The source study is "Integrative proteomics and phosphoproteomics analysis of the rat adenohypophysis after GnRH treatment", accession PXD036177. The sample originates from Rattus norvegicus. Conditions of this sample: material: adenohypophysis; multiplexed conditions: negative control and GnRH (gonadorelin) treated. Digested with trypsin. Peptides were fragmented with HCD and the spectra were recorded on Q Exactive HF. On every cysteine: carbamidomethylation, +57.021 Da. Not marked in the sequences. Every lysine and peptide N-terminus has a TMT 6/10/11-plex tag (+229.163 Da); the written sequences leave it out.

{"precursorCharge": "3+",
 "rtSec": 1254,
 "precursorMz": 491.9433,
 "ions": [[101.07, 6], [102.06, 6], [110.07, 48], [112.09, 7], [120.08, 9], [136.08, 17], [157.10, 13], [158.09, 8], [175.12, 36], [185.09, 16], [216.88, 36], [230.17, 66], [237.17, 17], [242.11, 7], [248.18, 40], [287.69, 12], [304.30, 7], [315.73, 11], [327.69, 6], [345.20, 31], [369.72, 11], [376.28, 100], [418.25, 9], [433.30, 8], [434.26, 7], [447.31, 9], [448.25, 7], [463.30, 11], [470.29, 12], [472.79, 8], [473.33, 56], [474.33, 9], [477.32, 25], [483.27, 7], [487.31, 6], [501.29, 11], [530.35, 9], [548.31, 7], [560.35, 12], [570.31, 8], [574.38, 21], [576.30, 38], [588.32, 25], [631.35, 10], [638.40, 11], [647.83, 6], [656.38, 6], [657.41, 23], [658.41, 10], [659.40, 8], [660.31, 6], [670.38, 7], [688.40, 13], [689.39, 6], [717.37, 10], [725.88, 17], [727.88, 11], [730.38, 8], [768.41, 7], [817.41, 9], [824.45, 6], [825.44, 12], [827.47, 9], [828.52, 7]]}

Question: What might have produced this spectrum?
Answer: MSQPGSPSPK
Conf.: 99%

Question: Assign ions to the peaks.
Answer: 376.28 = y1 | 230.17 = intact tag | 473.33 = y2 | 576.30 = b3 | 657.41 = y4 | 237.17 = y2^2 | 560.35 = y3 | 817.41 = b6 | 730.38 = b5 | 448.25 = b2 | 548.31 = a3 | 242.11 = int(PGS) | 101.07 = imm(Q)

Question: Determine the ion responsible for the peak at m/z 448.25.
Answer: It is b2 at m/z 448.25: the first 2 residues (MS), charge 1+.

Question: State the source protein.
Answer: Chromodomain-helicase-DNA-binding protein 4 (Chd4, E9PU01), residues 1530 to 1539.

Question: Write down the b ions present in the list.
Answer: b2, b3, b5 and b6.